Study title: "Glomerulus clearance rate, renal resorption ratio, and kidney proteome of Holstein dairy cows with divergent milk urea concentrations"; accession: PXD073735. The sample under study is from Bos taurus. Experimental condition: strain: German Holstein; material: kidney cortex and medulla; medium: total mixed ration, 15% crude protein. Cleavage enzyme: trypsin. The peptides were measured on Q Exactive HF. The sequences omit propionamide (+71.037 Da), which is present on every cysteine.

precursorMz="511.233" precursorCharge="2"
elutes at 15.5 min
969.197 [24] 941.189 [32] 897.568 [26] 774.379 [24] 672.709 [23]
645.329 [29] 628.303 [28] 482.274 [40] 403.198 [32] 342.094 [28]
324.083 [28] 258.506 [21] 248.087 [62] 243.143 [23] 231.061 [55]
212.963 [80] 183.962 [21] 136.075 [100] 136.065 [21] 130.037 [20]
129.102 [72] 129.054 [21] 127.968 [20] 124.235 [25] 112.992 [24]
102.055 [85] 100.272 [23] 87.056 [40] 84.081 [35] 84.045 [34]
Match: KNPAAYEND
Match confidence: 0.99
Runners-up: none found
Modifications: none
Calculated mass: 1020.4512 Da
Explained intensity: 54%
Bond coverage: 4 of 8
Ions assigned:
  248.087 y(2)
  243.143 b(2)
  482.274 b(5)
  645.329 b(6)
  774.379 b(7)
  231.061 y(2)-NH3
  628.303 b(6)-NH3
  403.198 int. PAAY
  84.045 Imm-E-H2O
  84.081 Imm-K-NH3
  87.056 Imm-N
  102.055 Imm-E
  136.075 Imm-Y